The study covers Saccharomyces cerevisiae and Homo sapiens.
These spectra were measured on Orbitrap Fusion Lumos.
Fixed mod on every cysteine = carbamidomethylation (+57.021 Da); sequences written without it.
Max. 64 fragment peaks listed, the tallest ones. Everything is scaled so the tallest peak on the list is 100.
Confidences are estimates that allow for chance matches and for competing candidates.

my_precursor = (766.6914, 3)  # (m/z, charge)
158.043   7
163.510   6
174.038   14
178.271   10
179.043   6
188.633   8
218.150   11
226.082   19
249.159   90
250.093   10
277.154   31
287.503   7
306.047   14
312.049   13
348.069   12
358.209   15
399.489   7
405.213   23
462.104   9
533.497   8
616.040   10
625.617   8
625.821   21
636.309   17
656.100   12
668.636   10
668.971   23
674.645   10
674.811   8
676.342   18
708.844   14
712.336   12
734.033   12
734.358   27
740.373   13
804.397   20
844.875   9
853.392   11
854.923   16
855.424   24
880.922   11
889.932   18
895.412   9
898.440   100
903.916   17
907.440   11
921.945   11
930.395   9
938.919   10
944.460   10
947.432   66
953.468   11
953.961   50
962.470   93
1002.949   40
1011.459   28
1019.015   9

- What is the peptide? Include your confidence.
  YLQSTQQTPGRENNRS(+79.97)PNK
Probability: 99%

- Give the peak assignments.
  249.16 → a2+
277.15 → b2+
358.21 → y3+
405.21 → b3+
625.82 → y11-H3PO4++
674.65 → y17+++
674.81 → y11++
676.34 → y12-H3PO4++
712.34 → y18+++
734.03 → p-H3PO4+++
734.36 → p-H3PO4+++ 13C
740.37 → y13-H3PO4++
804.40 → y14-H3PO4++
844.88 → y14-NH3++
853.39 → y14++
854.92 → y15-H3PO4++
855.42 → y15-H3PO4++ 13C
898.44 → y16-H3PO4++
903.92 → y15++
921.95 → b16-H3PO4++
938.92 → y16-NH3++
947.43 → y16++
962.47 → y17-H3PO4++
1002.95 → y17-NH3++
1011.46 → y17++
1019.02 → y18-H3PO4++